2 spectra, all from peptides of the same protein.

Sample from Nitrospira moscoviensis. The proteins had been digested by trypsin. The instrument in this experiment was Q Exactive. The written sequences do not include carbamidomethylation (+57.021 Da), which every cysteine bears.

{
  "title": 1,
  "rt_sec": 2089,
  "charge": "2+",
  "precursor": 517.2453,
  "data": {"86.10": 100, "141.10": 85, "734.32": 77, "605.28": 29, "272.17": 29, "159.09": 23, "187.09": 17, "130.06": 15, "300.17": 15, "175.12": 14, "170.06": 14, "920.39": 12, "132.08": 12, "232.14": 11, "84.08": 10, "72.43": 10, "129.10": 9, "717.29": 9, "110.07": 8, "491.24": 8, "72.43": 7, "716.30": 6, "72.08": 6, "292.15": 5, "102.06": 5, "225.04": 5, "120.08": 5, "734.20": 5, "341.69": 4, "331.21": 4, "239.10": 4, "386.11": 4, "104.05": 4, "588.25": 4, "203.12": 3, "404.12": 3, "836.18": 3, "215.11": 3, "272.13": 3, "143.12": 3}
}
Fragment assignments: 72.08 Imm-V | 86.10 Imm-L/I | 102.06 Imm-E | 159.09 Imm-W | 175.12 y1 | 215.11 y2-NH3 | 232.14 y2 | 272.17 a2 | 300.17 b2 | 331.21 y3 | 386.11 int(ENC-H2O) | 404.12 int(ENC) | 491.24 y4 | 588.25 y5-NH3 | 605.28 y5 | 716.30 y6-H2O | 717.29 y6-NH3 | 734.32 y6 | 920.39 y7
Best candidate: LWENCVGR
P(correct): 99%
Lower-ranked matches: none

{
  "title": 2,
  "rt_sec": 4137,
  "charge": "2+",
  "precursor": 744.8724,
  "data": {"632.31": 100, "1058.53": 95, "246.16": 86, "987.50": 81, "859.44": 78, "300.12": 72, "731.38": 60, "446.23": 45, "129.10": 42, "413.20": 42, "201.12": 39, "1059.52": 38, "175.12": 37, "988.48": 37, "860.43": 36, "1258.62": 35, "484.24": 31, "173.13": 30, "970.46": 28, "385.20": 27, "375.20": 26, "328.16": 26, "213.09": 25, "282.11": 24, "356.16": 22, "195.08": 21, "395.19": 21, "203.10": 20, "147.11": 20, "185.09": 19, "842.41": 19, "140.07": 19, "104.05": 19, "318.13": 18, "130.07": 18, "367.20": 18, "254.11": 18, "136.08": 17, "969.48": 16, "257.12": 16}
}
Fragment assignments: 173.13 int(SL-CO) | 175.12 y1 | 201.12 int(SL) | 203.10 a2 | 213.09 b2-H2O | 246.16 y2 | 257.12 int(QQ) | 300.12 b3-H2O | 318.13 b3 | 328.16 int(AQQ) | 375.20 y3 | 413.20 b4-H2O | 446.23 y4 | 484.24 b5-H2O | 632.31 y5 | 731.38 y6 | 842.41 y7-NH3 | 859.44 y7 | 969.48 y8-H2O | 987.50 y8 | 1058.53 y9
Best candidate: ETSLAQQVWAEAR
P(correct): 99%
Lower-ranked matches: none

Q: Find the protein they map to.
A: Metal-dependent carboxypeptidase (NITMOv2_0918, A0A0K2G9S9).

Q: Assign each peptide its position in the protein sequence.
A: ETSLAQQVWAEAR (118-130), LWENCVGR (309-316).

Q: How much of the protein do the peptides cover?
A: Coverage = 21/510 residues = 4%.